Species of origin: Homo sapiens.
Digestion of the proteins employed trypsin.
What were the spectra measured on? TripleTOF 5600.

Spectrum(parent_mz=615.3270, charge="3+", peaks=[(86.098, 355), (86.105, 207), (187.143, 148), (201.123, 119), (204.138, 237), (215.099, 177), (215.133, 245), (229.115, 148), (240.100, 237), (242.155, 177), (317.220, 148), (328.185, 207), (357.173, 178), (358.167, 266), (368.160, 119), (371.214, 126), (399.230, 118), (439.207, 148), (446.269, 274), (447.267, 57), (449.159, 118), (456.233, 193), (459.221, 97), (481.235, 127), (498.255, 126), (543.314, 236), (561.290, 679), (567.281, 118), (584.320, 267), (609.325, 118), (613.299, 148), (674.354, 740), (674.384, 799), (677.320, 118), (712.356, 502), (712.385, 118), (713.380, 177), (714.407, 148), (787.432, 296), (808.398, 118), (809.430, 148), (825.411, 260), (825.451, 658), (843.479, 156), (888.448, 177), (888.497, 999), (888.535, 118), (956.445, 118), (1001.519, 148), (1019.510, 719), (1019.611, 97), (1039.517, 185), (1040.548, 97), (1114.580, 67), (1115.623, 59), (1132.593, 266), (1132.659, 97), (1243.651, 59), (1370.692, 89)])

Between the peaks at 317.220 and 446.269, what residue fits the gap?
Observed 129.049, residue mass 129.043, matched to glutamate (E).

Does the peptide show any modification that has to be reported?
No modification to report.

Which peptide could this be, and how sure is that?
{"VDLQQQIMTIIDELGK": "99%"}

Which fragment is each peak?
imm(L/I)	86.098
y2	204.138
b2	215.099
y3	317.220
b3	328.185
y4	446.269
y5	561.290
b5-NH3	567.281
precursor-H2O^3	609.325
y6	674.384
b6	712.356
b7	825.451
y8	888.497
y9-H2O	1001.519
b9-H2O	1039.517
y10-NH3	1115.623
y11-NH3	1243.651

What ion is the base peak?
The annotation at m/z 888.497 is y8, which stands for the last 8 residues (TIIDELGK), charge 1+.

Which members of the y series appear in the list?
y2, y3, y4, y5, y6 and y8.

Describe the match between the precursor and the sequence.
Computed m/z 615.3326, giving -9.2 ppm error.